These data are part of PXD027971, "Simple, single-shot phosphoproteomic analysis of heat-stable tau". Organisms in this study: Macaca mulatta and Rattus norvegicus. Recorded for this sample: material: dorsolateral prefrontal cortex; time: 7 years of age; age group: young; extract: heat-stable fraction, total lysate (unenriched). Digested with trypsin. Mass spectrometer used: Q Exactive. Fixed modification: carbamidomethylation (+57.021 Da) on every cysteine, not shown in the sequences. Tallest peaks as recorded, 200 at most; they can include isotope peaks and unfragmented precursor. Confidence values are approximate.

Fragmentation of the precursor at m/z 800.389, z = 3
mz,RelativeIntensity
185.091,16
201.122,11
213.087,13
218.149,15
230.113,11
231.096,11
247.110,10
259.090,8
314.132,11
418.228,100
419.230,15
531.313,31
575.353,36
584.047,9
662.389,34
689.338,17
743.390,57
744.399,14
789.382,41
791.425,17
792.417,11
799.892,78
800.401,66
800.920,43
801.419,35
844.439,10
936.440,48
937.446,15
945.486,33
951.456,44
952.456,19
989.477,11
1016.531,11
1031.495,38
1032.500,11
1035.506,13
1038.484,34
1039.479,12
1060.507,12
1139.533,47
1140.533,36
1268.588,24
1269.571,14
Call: M(ox)VKPTTDFVSSSSATTPDIPSSK
Probability correct: 0.90
Mods: oxidation on M1; Formula: C102H167N25O39S; Calculated monoisotopic mass: 2398.1574 Da; Explained intensity: 38%; Bond coverage: 10 of 22; Measured neutral mass: 2398.145 Da; Stretches of unproven order: M1-V2, K3-D7, P17-D18, P20-K23
Fragment matches: 418.228: y4 | 743.390: y7 | 936.440: b8 | 789.382: b7 | 945.486: y9 | 531.313: y5 | 185.091: int(PS) | 419.230: y4 iso1 | 937.446: b8 iso1 | 744.399: y7 iso1 | 213.087: int(PD) | 1035.506: b9 | 314.132: int(TPD) | 1016.531: y10 | 844.439: y8 | 247.110: b2